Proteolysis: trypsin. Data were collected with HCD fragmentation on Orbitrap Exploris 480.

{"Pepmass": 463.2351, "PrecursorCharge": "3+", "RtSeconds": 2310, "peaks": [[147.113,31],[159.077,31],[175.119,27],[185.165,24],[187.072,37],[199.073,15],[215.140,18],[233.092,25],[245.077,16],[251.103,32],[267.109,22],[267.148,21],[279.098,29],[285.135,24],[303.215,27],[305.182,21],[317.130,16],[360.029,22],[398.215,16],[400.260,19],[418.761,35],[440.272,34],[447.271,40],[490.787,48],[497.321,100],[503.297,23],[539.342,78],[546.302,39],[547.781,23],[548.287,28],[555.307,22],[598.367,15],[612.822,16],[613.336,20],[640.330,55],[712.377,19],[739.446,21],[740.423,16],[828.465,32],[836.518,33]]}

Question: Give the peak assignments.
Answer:
mz,ion
147.113,y1 +K
303.215,y2 +R
440.272,y3 +H
539.342,y4 +V
836.518,y7 +PSI
418.761,y7++
447.271,y8++ +G
490.787,y9++ +S
555.307,y10++ +E
612.822,y11++ +D
279.098,b2 +YD
546.302,y10-H2O++
251.103,a2
245.077,int DE

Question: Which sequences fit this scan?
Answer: YDESGPSIVHRK (confident, 99%)

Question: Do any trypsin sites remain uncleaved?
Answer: Cleavage did not occur after R11; the total is 1.

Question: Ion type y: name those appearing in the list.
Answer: y1, y2, y3, y4, y7, y8, y9, y10 and y11.